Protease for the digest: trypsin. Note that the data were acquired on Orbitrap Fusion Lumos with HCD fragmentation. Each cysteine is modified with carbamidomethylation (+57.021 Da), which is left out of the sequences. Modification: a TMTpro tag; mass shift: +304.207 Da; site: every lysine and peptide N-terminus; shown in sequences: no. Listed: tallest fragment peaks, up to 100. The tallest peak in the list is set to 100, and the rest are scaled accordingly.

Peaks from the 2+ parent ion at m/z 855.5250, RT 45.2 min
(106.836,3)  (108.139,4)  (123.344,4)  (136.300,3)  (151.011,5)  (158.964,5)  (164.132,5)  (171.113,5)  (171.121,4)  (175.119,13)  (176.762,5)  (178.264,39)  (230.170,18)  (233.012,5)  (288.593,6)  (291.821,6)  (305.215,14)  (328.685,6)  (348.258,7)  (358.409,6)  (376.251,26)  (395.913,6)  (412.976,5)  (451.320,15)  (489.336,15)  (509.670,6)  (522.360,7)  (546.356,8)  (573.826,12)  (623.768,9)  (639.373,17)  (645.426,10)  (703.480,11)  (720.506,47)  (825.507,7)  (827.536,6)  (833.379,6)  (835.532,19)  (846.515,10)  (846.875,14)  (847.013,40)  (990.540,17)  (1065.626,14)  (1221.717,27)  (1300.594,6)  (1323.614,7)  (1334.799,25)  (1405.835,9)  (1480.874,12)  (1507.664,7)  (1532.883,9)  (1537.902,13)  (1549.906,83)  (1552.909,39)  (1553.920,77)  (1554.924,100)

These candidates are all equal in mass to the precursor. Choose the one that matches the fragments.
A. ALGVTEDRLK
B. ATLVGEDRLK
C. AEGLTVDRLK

Answer: A
For the b and y ions, the match counts are 12 for A, 7 for B and 7 for C.

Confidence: almost certain
Assigned peaks: 305.215 cleaved tag, 348.258 a1, 376.251 b1, 451.320 y1, 489.336 b2, 546.356 b3, 573.826 b8++, 645.426 b4, 703.480 y3-NH3, 720.506 y3, 835.532 y4, 846.515 p-H2O++, 847.013 p-NH3++, 990.540 b7, 1065.626 y6, 1221.717 y8, 1334.799 y9